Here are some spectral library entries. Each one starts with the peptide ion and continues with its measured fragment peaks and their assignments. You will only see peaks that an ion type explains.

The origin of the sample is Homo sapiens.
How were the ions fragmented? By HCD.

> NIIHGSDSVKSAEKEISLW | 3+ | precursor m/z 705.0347
[110.071]=17 (immonium H)
[159.091]=16 (immonium W)
[200.139]=100 (a2)
[205.097]=86 (y1)
[228.134]=81 (b2)
[318.180]=33 (y2)
[478.272]=23 (b4)
[595.828]=13 (y10++)
[629.321]=21 (y5-H2O)
[789.893]=14 (y14++)
[798.401]=23 (b15++)
[818.413]=22 (y15++)
[854.948]=15 (b16++)
[886.941]=31 (y16++)
[887.440]=40 (y7-NH3)
[898.468]=27 (b17++)
[905.439]=18 (b9-H2O)
[923.454]=20 (b9)
[943.476]=29 (y17++)
[946.497]=20 (b18-NH3++)
[954.999]=24 (b18++)
[1062.535]=19 (y9)
Probability correct: 0.99